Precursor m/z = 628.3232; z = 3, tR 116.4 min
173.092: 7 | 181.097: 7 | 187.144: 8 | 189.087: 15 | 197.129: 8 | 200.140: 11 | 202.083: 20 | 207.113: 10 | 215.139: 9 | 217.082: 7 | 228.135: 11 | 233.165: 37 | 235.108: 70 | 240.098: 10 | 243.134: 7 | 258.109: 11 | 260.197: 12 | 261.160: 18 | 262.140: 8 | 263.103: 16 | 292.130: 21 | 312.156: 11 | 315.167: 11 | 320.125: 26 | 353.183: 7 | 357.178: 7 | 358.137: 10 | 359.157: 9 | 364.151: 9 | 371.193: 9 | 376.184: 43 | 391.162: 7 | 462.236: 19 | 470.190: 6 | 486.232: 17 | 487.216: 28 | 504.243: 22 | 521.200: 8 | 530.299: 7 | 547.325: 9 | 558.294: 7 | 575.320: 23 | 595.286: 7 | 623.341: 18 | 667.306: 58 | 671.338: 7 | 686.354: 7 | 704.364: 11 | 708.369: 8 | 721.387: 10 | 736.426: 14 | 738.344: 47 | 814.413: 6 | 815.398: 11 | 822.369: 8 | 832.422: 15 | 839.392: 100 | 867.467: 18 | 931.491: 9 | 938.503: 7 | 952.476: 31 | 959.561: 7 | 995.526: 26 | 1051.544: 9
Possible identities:
1. LFSNIEQVITAYQNDK	0.50
2. IFSNIEQVITAYQNDK	0.50
The sequence fits with Ile and with Leu.
Peak annotations (best match): [(262.140, "y2+"), (376.184, "y3+"), (504.243, "y4+"), (667.306, "y5+"), (738.344, "y6+"), (839.392, "y7+"), (952.476, "y8+"), (1051.544, "y9+"), (261.160, "b2+"), (462.236, "b4+"), (575.320, "b5+"), (704.364, "b6+"), (832.422, "b7+"), (931.491, "b8+"), (359.157, "y3-NH3+"), (486.232, "y4-H2O+"), (487.216, "y4-NH3+"), (822.369, "y7-NH3+"), (558.294, "b5-NH3+"), (686.354, "b6-H2O+"), (814.413, "b7-H2O+"), (815.398, "b7-NH3+"), (233.165, "a2+"), (547.325, "a5+"), (173.092, "internal TA"), (187.144, "internal IT-CO"), (197.129, "internal IT-H2O"), (200.140, "internal NI-CO"), (202.083, "internal SN"), (207.113, "internal FS-CO"), (215.139, "internal IT"), (228.135, "internal NI"), (235.108, "internal FS"), (240.098, "internal EQ-H2O"), (243.134, "internal IE"), (258.109, "internal EQ"), (292.130, "internal YQ"), (315.167, "internal SNI"), (353.183, "internal IEQ-H2O"), (357.178, "internal NIE"), (358.137, "internal QND"), (371.193, "internal IEQ"), (521.200, "internal YQND")]
Probably co-isolated: DFGAMISFELK (2+), giving y2+ 260.197, b2+ 263.103, b3+ 320.125, b4+ 391.162, y5+ 623.341, y6+ 736.426, y7+ 867.467, y8+ 938.503, y9+ 995.526

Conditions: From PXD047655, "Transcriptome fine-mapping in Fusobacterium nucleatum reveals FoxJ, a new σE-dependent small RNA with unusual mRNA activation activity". Derived from Fusobacterium nucleatum subsp. nucleatum ATCC 23726. Digestion was done with trypsin. The measurements used Orbitrap Fusion as the mass spectrometer and HCD for fragmentation.